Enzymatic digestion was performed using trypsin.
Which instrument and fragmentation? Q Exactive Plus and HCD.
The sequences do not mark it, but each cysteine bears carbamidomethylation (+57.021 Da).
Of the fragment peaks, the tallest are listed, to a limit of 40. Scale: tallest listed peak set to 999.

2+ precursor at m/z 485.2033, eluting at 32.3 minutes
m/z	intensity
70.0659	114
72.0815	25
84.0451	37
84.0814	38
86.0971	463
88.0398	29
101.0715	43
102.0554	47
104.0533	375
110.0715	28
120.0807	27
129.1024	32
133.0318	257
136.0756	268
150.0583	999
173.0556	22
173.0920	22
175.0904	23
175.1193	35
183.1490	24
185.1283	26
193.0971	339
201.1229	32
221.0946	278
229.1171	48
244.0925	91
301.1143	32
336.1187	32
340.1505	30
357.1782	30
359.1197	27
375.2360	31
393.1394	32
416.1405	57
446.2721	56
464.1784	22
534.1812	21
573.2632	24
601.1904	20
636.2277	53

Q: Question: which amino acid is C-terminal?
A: The residue is methionine (M).

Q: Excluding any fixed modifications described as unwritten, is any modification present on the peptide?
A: No modification to report.

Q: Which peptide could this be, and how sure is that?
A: GYGDQDLAM
Reliability: 0.95
Also possible: n/a

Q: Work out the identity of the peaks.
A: y1 (150.0583), b2 (221.0946), b4 (393.1394), b6 (636.2277), a2 (193.0971), internal-GD (173.0556), internal-LA (185.1283), internal-DL-28 (201.1229), internal-DL (229.1171), internal-DQ (244.0925), internal-GDQ (301.1143), internal-YGD (336.1187), internal-QDL (357.1782), internal-DQD (359.1197), internal-GDQD (416.1405), internal-YGDQ (464.1784), imm. Q-17 (84.0451), imm. L/I (86.0971), imm. D (88.0398), imm. Q (101.0715), imm. M (104.0533), imm. Y (136.0756)

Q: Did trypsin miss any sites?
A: None were missed.

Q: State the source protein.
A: Soluble lytic murein transglycosylase SdpA (sdpA, A0A0H3C7P1), residues 487 to 495.

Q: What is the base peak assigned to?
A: It is y1 at m/z 150.0583: the last residue (M), charge 1+.

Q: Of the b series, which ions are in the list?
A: b2, b4 and b6.